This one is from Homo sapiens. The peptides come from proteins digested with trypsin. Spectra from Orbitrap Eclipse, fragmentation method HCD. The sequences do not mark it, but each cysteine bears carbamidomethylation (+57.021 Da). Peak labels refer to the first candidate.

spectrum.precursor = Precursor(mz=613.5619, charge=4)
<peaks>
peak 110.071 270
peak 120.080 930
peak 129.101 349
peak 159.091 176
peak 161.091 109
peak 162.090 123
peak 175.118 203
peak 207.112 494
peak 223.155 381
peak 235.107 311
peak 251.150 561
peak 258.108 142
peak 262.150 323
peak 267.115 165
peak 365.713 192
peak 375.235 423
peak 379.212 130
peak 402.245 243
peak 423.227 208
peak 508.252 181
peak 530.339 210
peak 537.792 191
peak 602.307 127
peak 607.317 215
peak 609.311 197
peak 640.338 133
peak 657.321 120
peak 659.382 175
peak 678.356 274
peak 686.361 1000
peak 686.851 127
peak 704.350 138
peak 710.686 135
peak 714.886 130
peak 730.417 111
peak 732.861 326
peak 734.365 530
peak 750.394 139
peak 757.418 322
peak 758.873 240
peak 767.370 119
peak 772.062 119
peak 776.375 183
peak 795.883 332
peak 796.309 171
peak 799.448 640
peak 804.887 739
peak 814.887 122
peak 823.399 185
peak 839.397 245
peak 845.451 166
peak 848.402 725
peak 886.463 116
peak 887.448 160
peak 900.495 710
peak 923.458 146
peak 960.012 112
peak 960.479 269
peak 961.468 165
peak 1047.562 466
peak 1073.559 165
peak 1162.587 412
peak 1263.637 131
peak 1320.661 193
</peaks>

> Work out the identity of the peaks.
mz,ion
175.118,y1 +R
402.245,y3 +VQ
530.339,y4 +K
659.382,y5 +E
730.417,y6 +A
365.713,y6^2
845.451,y7 +D
423.227,y7^2
960.479,y8 +D
1073.559,y9 +L
758.873,y12^2 +WQE
823.399,y13^2 +E
887.448,y14^2 +K
710.686,y18^3
734.365,y19^3 +A
772.062,y20^3 +L
251.150,b2 +HL
379.212,b4 +AG
508.252,b5 +E
607.317,b6 +V
678.356,b7 +A
657.321,y11-NH3^2
814.887,y13-NH3^2
223.155,a2
609.311,parent-NH3^4
258.108,AGE internal
110.071,immonium H
159.091,immonium W

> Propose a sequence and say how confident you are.
HLAGEVAKEWQELDDAEKVQR (confidence 99%)